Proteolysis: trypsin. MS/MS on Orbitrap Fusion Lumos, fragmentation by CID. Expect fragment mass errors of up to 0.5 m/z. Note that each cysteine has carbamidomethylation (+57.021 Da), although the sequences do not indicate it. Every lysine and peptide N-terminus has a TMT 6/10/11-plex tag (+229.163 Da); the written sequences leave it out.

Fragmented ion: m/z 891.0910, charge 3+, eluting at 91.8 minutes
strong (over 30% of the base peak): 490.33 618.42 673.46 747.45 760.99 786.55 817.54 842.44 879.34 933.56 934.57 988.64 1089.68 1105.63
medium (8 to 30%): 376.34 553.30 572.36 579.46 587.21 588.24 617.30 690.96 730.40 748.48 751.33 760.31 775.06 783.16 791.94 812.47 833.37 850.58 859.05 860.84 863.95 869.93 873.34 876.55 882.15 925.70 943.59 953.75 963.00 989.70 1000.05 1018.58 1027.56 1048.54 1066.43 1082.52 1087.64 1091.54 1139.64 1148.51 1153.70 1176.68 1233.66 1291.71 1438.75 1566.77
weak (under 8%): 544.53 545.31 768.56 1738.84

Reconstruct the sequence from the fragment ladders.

Since the precursor at m/z 891.0910 has charge 3+, its neutral mass is 2670.251 Da.

Take water plus a proton (19.018) as the start and read the y series from the C-terminus:
y1 376.34: +357.32 = K(+229.16)
y2 490.33: +113.99 = N
y3 618.42: +128.09 = Q
y4 747.45: +129.03 = E
y5 876.55: +129.10 = E
y6 933.56: +57.01 = G
y7 1048.54: +114.98 = D
y8 1105.63: +57.09 = G
y9 1233.66: +128.03 = Q
Delta (MH+ - last y): 1437.60 = residues not identified by this step

Stepping through the b ions from the N-terminus, beginning from a proton (1.007):
b 572.36: +571.35 = a gap consistent with R + W, after taking off the terminal +229.16
b 673.46: +101.10 = T
b 786.55: +113.09 = L/I
b 988.64: +202.09 = a gap consistent with A + M, or D + S, or T + T
b 1089.68: +101.04 = T
b 1176.68: +87.00 = S
b 1291.71: +115.03 = D
b 1438.75: +147.04 = a gap consistent with F, or M(+15.99)
b 1566.77: +128.02 = Q
b 1738.84: +172.07 = a gap consistent with A + T, or D + G

That gives [571.35 Da]TL[202.09 Da]TSD[147.04 Da]QGDGEEQNK; these steps do not settle the rest. L is written for L/I.

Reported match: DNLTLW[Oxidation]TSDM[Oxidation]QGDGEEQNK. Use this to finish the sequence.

571.35 = [TMT6plex]-DNL (calculated 571.317)
202.09 = W[Oxidation] (calculated 202.074)
147.04 = M[Oxidation] (calculated 147.035)
Total: 2670.248 Da calculated, 2670.251 Da from the precursor.

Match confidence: 90%
Peaks accounted for:
- 376.34: y1
- 490.33: y2
- 618.42: y3
- 747.45: y4
- 876.55: y5
- 933.56: y6
- 1048.54: y7
- 1105.63: y8
- 553.30: y8++
- 1233.66: y9
- 617.30: y9++
- 690.96: y10++
- 791.94: y12++
- 842.44: y13++
- 943.59: y14++
- 1000.05: y15++
- 572.36: b3
- 673.46: b4
- 786.55: b5
- 988.64: b6
- 1089.68: b7
- 545.31: b7++
- 1176.68: b8
- 1291.71: b9
- 1438.75: b10
- 1566.77: b11
- 812.47: b12++
- 1738.84: b13
- 869.93: b13++
- 963.00: b15++
- 1027.56: b16++
- 1091.54: b17++
- 1148.51: b18++
- 730.40: y4-NH3
- 1087.64: y8-H2O
- 934.57: y14-H2O++
- 768.56: b5-H2O
- 775.06: b11-H2O++
- 1018.58: b16-H2O++
- 1082.52: b17-H2O++
- 1139.64: b18-H2O++
- 989.70: b6 13C